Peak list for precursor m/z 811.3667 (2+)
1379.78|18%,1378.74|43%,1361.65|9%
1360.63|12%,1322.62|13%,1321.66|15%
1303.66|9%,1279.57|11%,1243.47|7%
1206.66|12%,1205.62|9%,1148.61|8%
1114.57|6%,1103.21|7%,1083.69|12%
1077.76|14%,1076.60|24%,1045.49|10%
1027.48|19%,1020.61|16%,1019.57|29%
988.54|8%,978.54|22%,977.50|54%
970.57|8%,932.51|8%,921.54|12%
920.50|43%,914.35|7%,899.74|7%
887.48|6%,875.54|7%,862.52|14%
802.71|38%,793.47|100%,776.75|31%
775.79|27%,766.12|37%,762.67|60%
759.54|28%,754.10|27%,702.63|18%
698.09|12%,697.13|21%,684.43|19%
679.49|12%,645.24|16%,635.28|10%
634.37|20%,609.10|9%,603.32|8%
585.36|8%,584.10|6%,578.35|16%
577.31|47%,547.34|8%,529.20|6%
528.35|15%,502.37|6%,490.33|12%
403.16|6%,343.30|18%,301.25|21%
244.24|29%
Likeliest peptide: EASEEVDD[Carbamidomethyl]LSM[Oxidation]VPK (50%); EASEE[Carbamidomethyl]VDDLSM[Oxidation]VPK (5%); EASE[Carbamidomethyl]EVDDLSM[Oxidation]VPK (5%)
Precursor neutral mass: 1620.719 Da
Annotated peaks (first sequence):
1379.78|18% <b12 M+1>,1378.74|43% <b12>,1361.65|9% <b12-H2O M+1>
1360.63|12% <b12-H2O>,1322.62|13% <?>,1321.66|15% <?>
1303.66|9% <?>,1279.57|11% <b11>,1243.47|7% <?>
1206.66|12% <?>,1205.62|9% <y10>,1148.61|8% <?>
1114.57|6% <b10-H2O>,1103.21|7% <?>,1083.69|12% <?>
1077.76|14% <y9 M+1>,1076.60|24% <y9>,1045.49|10% <b9>
1027.48|19% <b9-H2O>,1020.61|16% <?>,1019.57|29% <?>
988.54|8% <?>,978.54|22% <y8 M+1>,977.50|54% <y8>
970.57|8% <?>,932.51|8% <b8>,921.54|12% <?>
920.50|43% <?>,914.35|7% <b8-H2O>,899.74|7% <?>
887.48|6% <?>,875.54|7% <?>,862.52|14% <y7>
802.71|38% <prec-H2O(2+)>,793.47|100% <?>,776.75|31% <?>
775.79|27% <?>,766.12|37% <?>,762.67|60% <?>
759.54|28% <?>,754.10|27% <?>,702.63|18% <?>
698.09|12% <?>,697.13|21% <?>,684.43|19% <?>
679.49|12% <?>,645.24|16% <b6>,635.28|10% <?>
634.37|20% <?>,609.10|9% <?>,603.32|8% <y10(2+)>
585.36|8% <?>,584.10|6% <?>,578.35|16% <y5 M+1>
577.31|47% <y5>,547.34|8% <?>,529.20|6% <?>
528.35|15% <b5-H2O>,502.37|6% <?>,490.33|12% <y4>
403.16|6% <?>,343.30|18% <y3>,301.25|21% <?>
244.24|29% <y2>

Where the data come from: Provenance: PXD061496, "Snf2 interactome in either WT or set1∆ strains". Taxon: Saccharomyces cerevisiae. The study asks whether the histone H3K4 methyltransferase complex SET1C/COMPASS interacts with and methylates the SWI/SNF remodeler subunit Snf2 in vivo. GFP-tagged Snf2 was affinity-purified with GFP nanobodies from wild-type and set1 deletion yeast strains (three biological replicates each, plus untagged controls), and co-purifying proteins and modifications were identified by LC-MS/MS. Sample conditions: material: Snf2-GFP affinity purification; extract: GFP nanobody pull-down, in-gel trypsin digest. Proteolytic enzyme: trypsin. The data come from Orbitrap Fusion. The fragment scans are low resolution (about ±0.5 m/z).